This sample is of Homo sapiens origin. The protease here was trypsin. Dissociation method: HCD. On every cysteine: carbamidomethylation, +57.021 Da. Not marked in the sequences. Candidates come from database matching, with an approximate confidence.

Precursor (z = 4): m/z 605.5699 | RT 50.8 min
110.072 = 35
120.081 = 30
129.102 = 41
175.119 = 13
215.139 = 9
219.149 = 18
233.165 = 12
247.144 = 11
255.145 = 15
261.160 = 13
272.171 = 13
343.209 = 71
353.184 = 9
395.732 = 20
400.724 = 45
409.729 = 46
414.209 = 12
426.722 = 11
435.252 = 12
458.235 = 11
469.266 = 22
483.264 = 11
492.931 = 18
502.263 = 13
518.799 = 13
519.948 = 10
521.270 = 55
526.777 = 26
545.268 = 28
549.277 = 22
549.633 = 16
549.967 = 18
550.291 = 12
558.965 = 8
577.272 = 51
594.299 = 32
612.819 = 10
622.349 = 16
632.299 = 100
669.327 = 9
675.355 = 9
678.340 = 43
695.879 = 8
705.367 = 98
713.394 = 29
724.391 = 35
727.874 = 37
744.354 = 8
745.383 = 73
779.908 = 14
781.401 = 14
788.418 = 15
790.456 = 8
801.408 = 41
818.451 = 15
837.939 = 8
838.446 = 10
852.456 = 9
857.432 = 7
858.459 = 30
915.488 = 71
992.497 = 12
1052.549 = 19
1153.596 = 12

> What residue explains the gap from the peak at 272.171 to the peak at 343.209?
The gap is 71.038, which matches alanine (A), residue mass 71.037.

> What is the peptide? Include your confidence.
ERGAYKIFVMATHGLLSSDAPR (0.98)

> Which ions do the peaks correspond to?
175.119: y1 +R
272.171: y2 +P
343.209: y3 +A
458.235: y4 +D
545.268: y5 +S
632.299: y6 +S
745.383: y7 +L
858.459: y8 +L
915.488: y9 +G
1052.549: y10 +H
526.777: y10²⁺
1153.596: y11 +T
612.819: y12²⁺ +A
678.340: y13²⁺ +M
727.874: y14²⁺ +V
801.408: y15²⁺ +F
414.209: b4
577.272: b5 +Y
705.367: b6 +K
353.184: b6²⁺
818.451: b7 +I
409.729: b7²⁺
483.264: b8²⁺ +F
502.263: b13³⁺
781.401: b14²⁺ +G
521.270: b14³⁺
837.939: b15²⁺ +L
558.965: b15³⁺
255.145: y2-NH3
400.724: b7-H2O²⁺
675.355: b12-H2O²⁺
549.277: a5
790.456: a7
219.149: internal FV-CO
233.165: internal IF-CO
247.144: internal FV
261.160: internal IF
110.072: immonium H
120.081: immonium F
838.446: b15²⁺ M+1

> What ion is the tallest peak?
The ion observed at m/z 632.299 is y6. It represents the last 6 residues (SSDAPR), charge 1+.

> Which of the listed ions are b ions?
b4, b5, b6, b7, b8, b13, b14 and b15.